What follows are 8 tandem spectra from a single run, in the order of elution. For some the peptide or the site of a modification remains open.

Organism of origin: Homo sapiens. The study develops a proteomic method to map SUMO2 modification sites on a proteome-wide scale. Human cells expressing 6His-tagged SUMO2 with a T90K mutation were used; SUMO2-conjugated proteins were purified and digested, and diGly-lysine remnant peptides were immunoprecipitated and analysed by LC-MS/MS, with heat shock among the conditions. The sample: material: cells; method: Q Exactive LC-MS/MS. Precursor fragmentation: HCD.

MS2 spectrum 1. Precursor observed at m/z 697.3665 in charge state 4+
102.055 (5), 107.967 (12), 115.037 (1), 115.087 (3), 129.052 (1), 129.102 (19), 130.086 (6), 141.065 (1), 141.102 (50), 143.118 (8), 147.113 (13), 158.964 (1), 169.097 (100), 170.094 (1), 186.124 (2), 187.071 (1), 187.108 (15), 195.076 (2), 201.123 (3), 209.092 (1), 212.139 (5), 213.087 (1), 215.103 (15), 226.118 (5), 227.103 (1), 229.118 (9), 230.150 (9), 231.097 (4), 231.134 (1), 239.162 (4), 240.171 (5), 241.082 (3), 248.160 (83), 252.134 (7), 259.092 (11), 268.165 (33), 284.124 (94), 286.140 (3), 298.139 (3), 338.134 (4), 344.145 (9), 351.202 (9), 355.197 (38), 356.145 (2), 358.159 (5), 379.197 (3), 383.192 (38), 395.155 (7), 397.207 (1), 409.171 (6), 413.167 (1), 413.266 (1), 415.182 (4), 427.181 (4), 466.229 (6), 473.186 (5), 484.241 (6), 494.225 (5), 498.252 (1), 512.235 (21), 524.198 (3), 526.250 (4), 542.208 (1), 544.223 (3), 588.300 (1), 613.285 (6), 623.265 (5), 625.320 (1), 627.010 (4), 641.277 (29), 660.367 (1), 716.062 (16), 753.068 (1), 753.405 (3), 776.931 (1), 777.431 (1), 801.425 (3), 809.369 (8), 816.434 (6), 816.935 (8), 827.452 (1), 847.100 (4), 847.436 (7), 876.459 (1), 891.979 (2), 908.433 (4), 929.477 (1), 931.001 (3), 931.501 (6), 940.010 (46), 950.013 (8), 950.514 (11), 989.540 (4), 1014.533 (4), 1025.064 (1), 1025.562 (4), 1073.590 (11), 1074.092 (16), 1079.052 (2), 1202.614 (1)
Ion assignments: {"169.10": "b2", "284.12": "b3", "248.16": "y2", "141.10": "a2", "940.01": "y17++", "355.20": "a4", "383.19": "b4", "268.17": "int. PAV", "641.28": "b6", "512.24": "b5", "129.10": "y1-H2O", "1074.09": "y20++ iso1", "716.06": "y20+++", "187.11": "int. DV-CO", "215.10": "int. DV", "147.11": "y1", "1073.59": "y20++", "259.09": "int. EE", "229.12": "int. VE", "230.15": "y2-H2O", "344.15": "int. DVE", "809.37": "b8", "847.44": "b24+++ iso1", "484.24": "a5", "130.09": "y1-NH3", "613.29": "a6", "931.50": "y17-NH3++", "358.16": "int. VEE", "623.27": "b6-H2O", "226.12": "int. PQ", "473.19": "int. DVEE", "494.23": "b5-H2O", "102.06": "immonium E", "989.54": "y18++", "627.01": "y17+++", "908.43": "b9", "338.13": "int. EEP-H2O", "415.18": "int. ADVE", "847.10": "b24+++", "231.10": "int. EE-CO", "427.18": "int. EEPA", "201.12": "int. SI", "286.14": "y5-NH3++", "931.00": "y17-H2O++", "298.14": "int. EPA", "241.08": "int. EE-H2O", "801.43": "y7", "356.15": "int. EEP", "929.48": "y8", "231.13": "y2-NH3", "397.21": "int. EPAV", "777.43": "y14++ iso1", "209.09": "int. EP-H2O", "187.07": "int. AD", "1025.06": "y19++", "588.30": "y5", "227.10": "int. EP", "776.93": "y14++", "827.45": "y15++"}
Shortlist:
* PADVEEPAVPQTPRVASIQGRPQDTK [99%]
Molecular formula: C119H196N36O41
Error: +0.4 ppm
Neutral mass: 2785.437 Da
Order taken from the database: P1-A2, P10-Q11, P13-I18, G20-R21, P22-D24

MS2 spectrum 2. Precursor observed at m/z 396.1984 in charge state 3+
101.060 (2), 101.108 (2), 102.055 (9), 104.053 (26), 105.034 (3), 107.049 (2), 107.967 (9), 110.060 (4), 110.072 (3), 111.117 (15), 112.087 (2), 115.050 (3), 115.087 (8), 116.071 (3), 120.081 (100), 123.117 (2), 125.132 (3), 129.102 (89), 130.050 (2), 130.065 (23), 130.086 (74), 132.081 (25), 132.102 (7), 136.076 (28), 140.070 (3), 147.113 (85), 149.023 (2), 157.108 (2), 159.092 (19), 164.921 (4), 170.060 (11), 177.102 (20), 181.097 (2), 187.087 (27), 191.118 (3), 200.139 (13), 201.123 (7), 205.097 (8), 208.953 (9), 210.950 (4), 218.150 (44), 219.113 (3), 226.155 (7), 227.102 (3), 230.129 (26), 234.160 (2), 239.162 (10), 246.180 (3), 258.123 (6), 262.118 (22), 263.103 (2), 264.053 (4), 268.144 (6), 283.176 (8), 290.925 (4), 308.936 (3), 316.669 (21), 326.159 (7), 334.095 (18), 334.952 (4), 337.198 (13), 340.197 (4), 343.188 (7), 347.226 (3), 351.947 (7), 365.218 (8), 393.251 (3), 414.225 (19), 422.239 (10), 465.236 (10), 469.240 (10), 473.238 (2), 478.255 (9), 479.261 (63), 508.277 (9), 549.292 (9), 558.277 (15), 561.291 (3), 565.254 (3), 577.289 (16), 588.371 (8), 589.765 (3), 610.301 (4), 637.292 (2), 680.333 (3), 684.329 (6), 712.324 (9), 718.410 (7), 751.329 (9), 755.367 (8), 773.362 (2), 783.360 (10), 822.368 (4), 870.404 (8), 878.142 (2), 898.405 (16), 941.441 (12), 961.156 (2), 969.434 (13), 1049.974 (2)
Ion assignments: {"120.08": "immonium F", "129.10": "y1-H2O", "147.11": "y1", "130.09": "y1-NH3", "479.26": "y5", "218.15": "y2", "136.08": "immonium Y", "230.13": "a2", "104.05": "immonium M", "262.12": "int. GGF", "177.10": "int. GF-CO", "159.09": "immonium W", "414.23": "b3", "577.29": "b4", "558.28": "y9++", "969.43": "b8", "200.14": "y2-H2O", "941.44": "a8", "465.24": "y8++", "422.24": "y4", "549.29": "a4", "365.22": "y3", "205.10": "int. GF", "343.19": "int. WR", "201.12": "y2-NH3", "258.12": "b2", "610.30": "y6", "822.37": "b7", "115.05": "int. GG", "219.11": "int. FA", "191.12": "int. FA-CO", "112.09": "immonium R-NH3", "101.11": "immonium K", "773.36": "y7", "637.29": "int. WRYM"}
Shortlist:
* AWRYMGGFAK [99%]
Molecular formula: C56H79N15O12S
Error: -1.7 ppm
Neutral mass: 1185.573 Da
Order taken from the database: none

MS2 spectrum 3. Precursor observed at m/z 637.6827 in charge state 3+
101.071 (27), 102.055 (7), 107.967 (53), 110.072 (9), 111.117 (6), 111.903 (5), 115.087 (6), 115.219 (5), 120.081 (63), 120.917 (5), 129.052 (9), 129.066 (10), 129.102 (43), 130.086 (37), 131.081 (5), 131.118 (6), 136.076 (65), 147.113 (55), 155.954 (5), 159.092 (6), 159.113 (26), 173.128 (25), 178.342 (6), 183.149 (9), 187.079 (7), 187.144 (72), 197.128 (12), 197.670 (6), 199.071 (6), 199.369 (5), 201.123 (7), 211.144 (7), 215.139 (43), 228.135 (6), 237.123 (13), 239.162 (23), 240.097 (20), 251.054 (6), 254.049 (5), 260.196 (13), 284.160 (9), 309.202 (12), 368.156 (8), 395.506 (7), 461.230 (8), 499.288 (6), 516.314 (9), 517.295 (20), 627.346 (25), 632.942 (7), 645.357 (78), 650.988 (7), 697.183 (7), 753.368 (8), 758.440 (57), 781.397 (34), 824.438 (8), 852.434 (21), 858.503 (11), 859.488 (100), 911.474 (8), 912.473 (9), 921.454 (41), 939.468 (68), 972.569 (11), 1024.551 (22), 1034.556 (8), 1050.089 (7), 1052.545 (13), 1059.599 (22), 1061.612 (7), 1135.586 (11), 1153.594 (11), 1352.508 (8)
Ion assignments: {"859.49": "y7", "645.36": "y5", "187.14": "int. IT-CO", "939.47": "b8", "136.08": "immonium Y", "120.08": "immonium F", "758.44": "y6", "147.11": "y1", "215.14": "int. IT", "129.10": "y1-H2O", "921.45": "b8-H2O", "130.09": "y1-NH3", "781.40": "b6", "101.07": "immonium Q", "173.13": "int. SI-CO", "1059.60": "y9", "1024.55": "a9", "852.43": "b7", "517.30": "y4", "260.20": "y2", "1052.55": "b9", "197.13": "int. IT-H2O", "1153.59": "b10", "972.57": "y8", "1135.59": "b10-H2O", "912.47": "a8 iso1", "911.47": "a8", "461.23": "b8-H2O++", "824.44": "y14-NH3++", "201.12": "int. SI", "499.29": "y4-H2O"}
Shortlist:
* VFRTYNASITLQQ(+0.98)QLK [40%]
* VFRTYNASITLQQQ(+0.98)LK [30%]
* VFRTYNASITLQ(+0.98)QQLK [30%]
Neutral mass: 1910.026 Da

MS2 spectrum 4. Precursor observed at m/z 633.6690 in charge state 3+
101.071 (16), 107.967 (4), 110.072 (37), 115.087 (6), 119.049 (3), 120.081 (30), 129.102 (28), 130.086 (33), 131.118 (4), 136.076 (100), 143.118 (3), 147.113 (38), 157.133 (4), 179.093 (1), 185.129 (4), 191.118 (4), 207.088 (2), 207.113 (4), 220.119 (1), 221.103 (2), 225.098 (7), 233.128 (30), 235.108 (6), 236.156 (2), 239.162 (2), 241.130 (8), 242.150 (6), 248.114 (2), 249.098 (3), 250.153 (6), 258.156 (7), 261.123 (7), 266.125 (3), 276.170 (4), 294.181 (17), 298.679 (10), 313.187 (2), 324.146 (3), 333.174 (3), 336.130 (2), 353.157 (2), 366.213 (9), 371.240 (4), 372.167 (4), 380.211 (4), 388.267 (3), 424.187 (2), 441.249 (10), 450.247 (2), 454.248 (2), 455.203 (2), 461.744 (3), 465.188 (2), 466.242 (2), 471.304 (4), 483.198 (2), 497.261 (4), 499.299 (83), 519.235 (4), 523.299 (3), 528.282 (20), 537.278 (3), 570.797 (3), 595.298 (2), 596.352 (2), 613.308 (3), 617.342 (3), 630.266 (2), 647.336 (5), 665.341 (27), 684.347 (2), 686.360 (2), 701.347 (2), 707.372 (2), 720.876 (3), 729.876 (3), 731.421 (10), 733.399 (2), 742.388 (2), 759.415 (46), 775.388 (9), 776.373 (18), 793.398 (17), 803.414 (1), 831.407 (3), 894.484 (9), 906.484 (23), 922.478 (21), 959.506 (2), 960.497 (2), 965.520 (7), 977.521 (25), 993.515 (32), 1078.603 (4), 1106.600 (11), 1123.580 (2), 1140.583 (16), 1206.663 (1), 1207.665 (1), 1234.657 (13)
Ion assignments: {"136.08": "immonium Y", "499.30": "b4", "759.42": "b6", "147.11": "y1", "110.07": "immonium H", "130.09": "y1-NH3", "993.52": "b8", "120.08": "immonium F", "233.13": "int. PY-CO", "129.10": "y1-H2O", "665.34": "y5", "977.52": "y8", "906.48": "y7", "922.48": "b7", "528.28": "y4", "776.37": "y6-NH3", "793.40": "y6", "294.18": "y2", "101.07": "immonium Q", "1140.58": "y9", "1234.66": "b10", "1106.60": "b9", "731.42": "a6", "441.25": "y3", "298.68": "b5++", "775.39": "y6-H2O", "894.48": "a7", "241.13": "b2-NH3", "225.10": "int. HS", "965.52": "a8", "258.16": "b2", "261.12": "int. PY", "242.15": "int. IQ", "235.11": "int. YA", "250.15": "b4++", "647.34": "y5-H2O", "380.21": "b6++", "471.30": "a4", "207.11": "int. YA-CO", "1078.60": "a9", "497.26": "b8++", "519.24": "int. HSFF", "157.13": "int. AL-CO", "276.17": "y2-H2O", "185.13": "int. AL", "372.17": "int. HSF", "371.24": "b3", "720.88": "b12-H2O++", "729.88": "b12++", "461.74": "b7++", "570.80": "y9++", "266.13": "int. QH", "333.17": "y5++", "959.51": "y8-H2O", "424.19": "int. PYY", "960.50": "y8-NH3", "596.35": "b5", "450.25": "int. ALQH", "466.24": "int. LQHS", "207.09": "int. HS-H2O", "686.36": "b11++", "313.19": "int. ALQ", "742.39": "b6-NH3", "353.16": "int. QHS", "1207.67": "a10 iso1", "1206.66": "a10", "803.41": "b13++"}
Shortlist:
* TRIQPYYALQHSFFK [99%]
Molecular formula: C91H131N23O22
Error: +0.7 ppm
Neutral mass: 1897.985 Da
Order taken from the database: T1-R2

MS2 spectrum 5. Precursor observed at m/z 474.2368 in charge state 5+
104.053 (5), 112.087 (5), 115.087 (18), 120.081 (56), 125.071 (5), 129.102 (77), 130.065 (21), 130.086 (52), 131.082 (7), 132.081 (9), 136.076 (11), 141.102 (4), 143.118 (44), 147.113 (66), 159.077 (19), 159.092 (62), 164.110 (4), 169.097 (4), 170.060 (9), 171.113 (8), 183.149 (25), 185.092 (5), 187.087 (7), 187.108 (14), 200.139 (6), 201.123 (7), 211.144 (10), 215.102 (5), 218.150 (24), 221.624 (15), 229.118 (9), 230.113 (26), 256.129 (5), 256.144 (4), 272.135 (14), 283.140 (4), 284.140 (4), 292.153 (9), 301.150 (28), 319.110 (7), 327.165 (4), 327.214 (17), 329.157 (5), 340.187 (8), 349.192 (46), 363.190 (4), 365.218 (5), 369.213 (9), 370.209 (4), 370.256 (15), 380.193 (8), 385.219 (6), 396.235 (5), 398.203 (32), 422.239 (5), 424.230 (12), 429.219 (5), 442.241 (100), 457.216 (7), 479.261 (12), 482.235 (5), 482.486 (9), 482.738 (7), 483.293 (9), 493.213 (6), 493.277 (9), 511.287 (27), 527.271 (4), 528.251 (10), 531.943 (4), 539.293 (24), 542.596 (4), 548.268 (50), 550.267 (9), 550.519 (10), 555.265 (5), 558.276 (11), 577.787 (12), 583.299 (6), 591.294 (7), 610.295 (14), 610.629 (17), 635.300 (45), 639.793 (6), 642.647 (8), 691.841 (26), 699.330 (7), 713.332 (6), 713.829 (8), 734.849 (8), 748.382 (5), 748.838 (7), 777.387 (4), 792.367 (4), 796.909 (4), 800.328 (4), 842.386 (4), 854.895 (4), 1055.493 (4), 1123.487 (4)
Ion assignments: {"442.24": "b4", "129.10": "y1-H2O", "147.11": "y1", "159.09": "immonium W", "120.08": "immonium F", "130.09": "y1-NH3", "548.27": "y14+++", "143.12": "a2", "218.15": "y2", "539.29": "b5", "327.21": "b3", "221.62": "b4++", "272.14": "int. RD", "479.26": "y5", "424.23": "b4-H2O", "136.08": "immonium Y", "558.28": "y9++", "171.11": "b2", "642.65": "y16+++", "457.22": "int. GRNE", "201.12": "y2-NH3", "591.29": "b10++", "385.22": "int. LRD", "200.14": "y2-H2O", "112.09": "immonium R-NH3", "104.05": "immonium M", "422.24": "y4", "365.22": "y3", "555.27": "int. RDPW", "363.19": "b6++", "164.11": "b3++", "284.14": "int. PW", "256.14": "int. PW-CO"}
Shortlist:
* GLRDPWGRNEAWRYMGGFAK [99%]
Molecular formula: C107H155N33O27S
Error: -0.6 ppm
Neutral mass: 2366.148 Da
Order taken from the database: G1-L2, G7-E10, W12-M15

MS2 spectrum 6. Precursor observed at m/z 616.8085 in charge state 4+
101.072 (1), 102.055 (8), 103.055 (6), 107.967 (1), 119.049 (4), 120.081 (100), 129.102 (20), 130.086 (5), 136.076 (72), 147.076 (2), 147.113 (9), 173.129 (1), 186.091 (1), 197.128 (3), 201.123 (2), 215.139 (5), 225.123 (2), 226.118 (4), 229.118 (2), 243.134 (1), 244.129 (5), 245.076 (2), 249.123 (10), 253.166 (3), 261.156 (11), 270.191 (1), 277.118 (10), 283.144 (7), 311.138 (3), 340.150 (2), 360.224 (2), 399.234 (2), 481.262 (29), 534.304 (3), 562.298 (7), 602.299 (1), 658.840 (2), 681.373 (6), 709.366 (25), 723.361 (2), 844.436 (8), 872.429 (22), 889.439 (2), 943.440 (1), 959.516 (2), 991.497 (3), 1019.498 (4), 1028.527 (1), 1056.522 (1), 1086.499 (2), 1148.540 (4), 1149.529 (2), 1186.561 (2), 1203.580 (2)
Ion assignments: {"120.08": "immonium F", "136.08": "immonium Y", "709.37": "b5", "872.43": "b6", "129.10": "y1-H2O", "261.16": "y2", "277.12": "int. FE", "249.12": "int. FE-CO", "147.11": "y1", "102.06": "immonium E", "844.44": "a6", "562.30": "b4", "283.14": "int. YF-CO", "681.37": "a5", "215.14": "int. EL-CO", "130.09": "y1-NH3", "244.13": "y2-NH3", "1148.54": "b8", "1019.50": "b7", "311.14": "int. YF", "253.17": "b2-NH3", "534.30": "a4", "991.50": "a7", "360.22": "y3", "1186.56": "y10-NH3", "229.12": "int. LD", "723.36": "y12++", "399.23": "b3", "245.08": "int. DE", "225.12": "int. EL-H2O", "658.84": "y11++", "201.12": "int. LD-CO", "270.19": "b2", "602.30": "y10++", "243.13": "int. EL"}
Shortlist:
* LREYFYFELDETERVNVNK [99%]
Molecular formula: C112H166N28O35
Error: -0.9 ppm
Neutral mass: 2463.205 Da
Order taken from the database: L1-R2, D10-N16

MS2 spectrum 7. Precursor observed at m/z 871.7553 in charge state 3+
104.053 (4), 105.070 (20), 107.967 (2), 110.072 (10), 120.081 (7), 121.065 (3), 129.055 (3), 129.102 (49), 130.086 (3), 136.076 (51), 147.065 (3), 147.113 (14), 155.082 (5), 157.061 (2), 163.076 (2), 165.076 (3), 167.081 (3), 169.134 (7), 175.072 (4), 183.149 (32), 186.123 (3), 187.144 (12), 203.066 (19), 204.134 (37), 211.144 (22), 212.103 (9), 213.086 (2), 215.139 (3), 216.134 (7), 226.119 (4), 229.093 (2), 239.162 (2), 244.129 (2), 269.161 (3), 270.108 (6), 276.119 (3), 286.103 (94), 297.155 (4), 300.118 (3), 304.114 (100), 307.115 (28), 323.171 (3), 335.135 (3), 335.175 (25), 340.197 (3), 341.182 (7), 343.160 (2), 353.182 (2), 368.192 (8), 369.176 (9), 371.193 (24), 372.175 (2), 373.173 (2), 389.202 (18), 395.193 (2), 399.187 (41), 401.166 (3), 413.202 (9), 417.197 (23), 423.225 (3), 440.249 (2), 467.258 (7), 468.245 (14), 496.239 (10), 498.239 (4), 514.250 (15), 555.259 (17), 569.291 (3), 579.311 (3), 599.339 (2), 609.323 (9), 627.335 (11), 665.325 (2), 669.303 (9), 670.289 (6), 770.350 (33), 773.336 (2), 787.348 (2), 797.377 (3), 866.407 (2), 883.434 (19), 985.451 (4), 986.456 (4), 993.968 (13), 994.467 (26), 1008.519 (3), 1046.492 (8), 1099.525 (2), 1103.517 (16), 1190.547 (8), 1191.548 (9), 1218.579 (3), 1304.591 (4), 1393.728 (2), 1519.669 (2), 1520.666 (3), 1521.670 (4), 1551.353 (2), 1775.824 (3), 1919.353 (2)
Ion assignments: {"304.11": "b3", "286.10": "b3-H2O", "136.08": "immonium Y", "129.10": "y1-H2O", "399.19": "b4-H2O", "204.13": "y2", "770.35": "y7", "183.15": "int. IP-CO", "994.47": "y19++ iso1", "335.18": "y3", "417.20": "b4", "211.14": "int. IP", "883.43": "y8", "203.07": "b2", "389.20": "a4", "555.26": "y5", "1103.52": "y10", "514.25": "b5", "147.11": "y1", "993.97": "y19++", "187.14": "int. TI-CO", "627.34": "b6", "496.24": "b5-H2O", "212.10": "int. PN", "669.30": "y6", "1191.55": "y11 iso1", "609.32": "b6-H2O", "1190.55": "y11", "368.19": "int. PNGV", "1046.49": "y9", "467.26": "int. PNGVV", "104.05": "immonium M", "175.07": "a2", "1304.59": "y12", "1521.67": "y14 iso1", "985.45": "y19-NH3++", "498.24": "y4", "130.09": "y1-NH3", "276.12": "a3", "215.14": "int. TI", "186.12": "y2-H2O", "1775.82": "y17", "1520.67": "y14", "335.14": "int. NGY", "866.41": "y8-NH3", "599.34": "a6"}
Shortlist:
* SDTIPIPNGVVTN(+0.98)NSGYITNGYMGK [60%]
* SDTIPIPN(+0.98)GVVTNNSGYITNGYMGK [30%]
* SDTIPIPNGVVTNN(+0.98)SGYITNGYMGK [5%]
Neutral mass: 2612.244 Da

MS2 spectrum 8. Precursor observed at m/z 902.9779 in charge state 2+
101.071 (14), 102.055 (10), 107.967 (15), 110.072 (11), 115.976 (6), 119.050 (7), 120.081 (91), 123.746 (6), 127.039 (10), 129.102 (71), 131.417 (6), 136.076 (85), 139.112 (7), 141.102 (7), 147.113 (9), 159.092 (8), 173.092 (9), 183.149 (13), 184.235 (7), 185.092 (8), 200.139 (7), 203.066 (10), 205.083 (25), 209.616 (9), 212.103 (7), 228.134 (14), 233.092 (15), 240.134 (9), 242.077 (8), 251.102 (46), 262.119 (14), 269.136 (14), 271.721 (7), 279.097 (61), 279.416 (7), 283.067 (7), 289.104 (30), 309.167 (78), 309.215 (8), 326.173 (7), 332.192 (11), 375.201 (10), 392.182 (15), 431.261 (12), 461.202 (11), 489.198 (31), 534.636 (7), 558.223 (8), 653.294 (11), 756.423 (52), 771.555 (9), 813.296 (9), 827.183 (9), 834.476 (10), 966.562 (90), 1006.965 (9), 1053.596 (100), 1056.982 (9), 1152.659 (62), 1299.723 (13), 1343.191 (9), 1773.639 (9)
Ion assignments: {"1053.60": "y10", "120.08": "immonium F", "966.56": "y9", "136.08": "immonium Y", "129.10": "y1-H2O", "1152.66": "y11", "279.10": "b2", "756.42": "y7", "251.10": "a2", "489.20": "b4-NH3", "392.18": "b3", "101.07": "immonium Q", "228.13": "int. LN", "262.12": "int. NF", "1299.72": "y12", "431.26": "y4", "332.19": "y3", "653.29": "b5", "375.20": "int. LNF", "147.11": "y1", "185.09": "int. SP", "326.17": "int. LPD", "200.14": "int. LN-CO"}
Shortlist:
* N(+0.98)YLNFVSPLPDIVGQK [99%]
Molecular formula: C84H129N19O25
Error: +0.3 ppm
Neutral mass: 1803.941 Da
Order taken from the database: N1-Y2, P8-L9, P10-I12, G14-Q15